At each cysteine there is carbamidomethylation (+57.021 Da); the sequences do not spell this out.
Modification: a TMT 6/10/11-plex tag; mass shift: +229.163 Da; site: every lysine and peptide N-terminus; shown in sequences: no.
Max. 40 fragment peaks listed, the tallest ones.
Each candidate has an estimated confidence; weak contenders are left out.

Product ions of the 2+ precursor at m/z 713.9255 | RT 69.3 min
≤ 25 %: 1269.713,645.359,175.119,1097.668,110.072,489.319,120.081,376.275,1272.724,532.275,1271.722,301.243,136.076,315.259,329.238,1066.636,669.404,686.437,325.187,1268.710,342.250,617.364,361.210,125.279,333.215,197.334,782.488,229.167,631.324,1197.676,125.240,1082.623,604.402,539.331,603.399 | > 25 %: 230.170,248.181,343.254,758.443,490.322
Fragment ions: 175.119 -> y1 +R, 669.404 -> y6, 782.488 -> y7 +L, 1066.636 -> y10 +GNI, 361.210 -> b1 +M, 532.275 -> b3 +GN, 645.359 -> b4 +I, 758.443 -> b5 +L, 1082.623 -> b8 +PLN, 333.215 -> a1, 617.364 -> a4, 325.187 -> int(PLN), 230.170 -> whole tag
Best match: MGNILPLNVAR
Estimated confidence: 0.99
Theoretical neutral mass: 1425.8329 Da | Precursor error: +2.5 ppm | Cleavages seen: 6 of 10 | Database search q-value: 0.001 | Measured neutral mass: 1425.836 Da

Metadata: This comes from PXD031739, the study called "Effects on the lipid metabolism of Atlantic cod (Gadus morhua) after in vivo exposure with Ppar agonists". Derived from Gadus morhua. The sample: material: liver. Cleaved with trypsin. Instrument and fragmentation method: Q Exactive, HCD.